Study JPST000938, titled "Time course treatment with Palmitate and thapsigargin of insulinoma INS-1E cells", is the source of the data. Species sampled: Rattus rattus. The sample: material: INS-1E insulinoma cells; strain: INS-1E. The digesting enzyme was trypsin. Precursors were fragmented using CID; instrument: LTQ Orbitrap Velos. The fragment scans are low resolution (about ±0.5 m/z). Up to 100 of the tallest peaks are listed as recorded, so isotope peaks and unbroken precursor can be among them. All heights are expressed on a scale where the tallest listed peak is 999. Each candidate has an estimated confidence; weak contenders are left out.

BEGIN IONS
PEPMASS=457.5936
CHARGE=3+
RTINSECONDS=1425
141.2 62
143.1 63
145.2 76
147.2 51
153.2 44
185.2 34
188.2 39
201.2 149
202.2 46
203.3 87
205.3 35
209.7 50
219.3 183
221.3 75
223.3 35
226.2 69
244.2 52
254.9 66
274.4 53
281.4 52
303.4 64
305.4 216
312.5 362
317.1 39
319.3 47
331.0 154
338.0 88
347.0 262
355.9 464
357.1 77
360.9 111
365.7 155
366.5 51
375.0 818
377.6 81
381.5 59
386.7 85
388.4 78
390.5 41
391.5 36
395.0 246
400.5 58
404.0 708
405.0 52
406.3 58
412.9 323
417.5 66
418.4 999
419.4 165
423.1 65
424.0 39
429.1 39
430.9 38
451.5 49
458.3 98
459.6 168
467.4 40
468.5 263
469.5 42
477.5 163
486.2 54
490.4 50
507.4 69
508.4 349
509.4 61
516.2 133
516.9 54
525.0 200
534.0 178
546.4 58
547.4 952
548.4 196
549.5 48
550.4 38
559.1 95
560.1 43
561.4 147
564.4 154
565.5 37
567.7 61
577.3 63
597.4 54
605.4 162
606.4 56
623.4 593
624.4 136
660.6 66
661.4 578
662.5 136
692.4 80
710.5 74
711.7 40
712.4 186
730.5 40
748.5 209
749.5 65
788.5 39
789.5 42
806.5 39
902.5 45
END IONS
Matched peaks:
418.4	b1
547.4	b2
375.0	b4++
623.4	y3
661.4	b3
355.9	y4++
312.5	y3++
508.4	y2
412.9	y5++
468.5	y6-H2O++
748.5	b4
548.4	b2 M+1
419.4	b1 M+1
477.5	y6++
605.4	y3-H2O
365.7	b4-H2O++
662.5	b3 M+1
624.4	y3 M+1
692.4	y4-H2O
710.5	y4
749.5	b4 M+1
509.4	y2 M+1
490.4	y2-H2O
902.5	b6-H2O
730.5	b4-H2O
711.7	y4 M+1
Best match: [+304.2054]-LENSN[+0.9840]GK[+304.2054]
Match probability: 98%
Modified residues: an iTRAQ 8-plex tag on the N-terminus, deamidation on N5 and an iTRAQ 8-plex tag on K7
Chemical formula: C44[13C]14H99N15[15N]2O20
Error: -5.3 ppm
Intensity explained: 54%
Bonds covered: 5 of 6
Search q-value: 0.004
Protein: LUC7-like (Luc7l1, G3V9R0)
Residues: 351-357
Observed mass: 1369.759 Da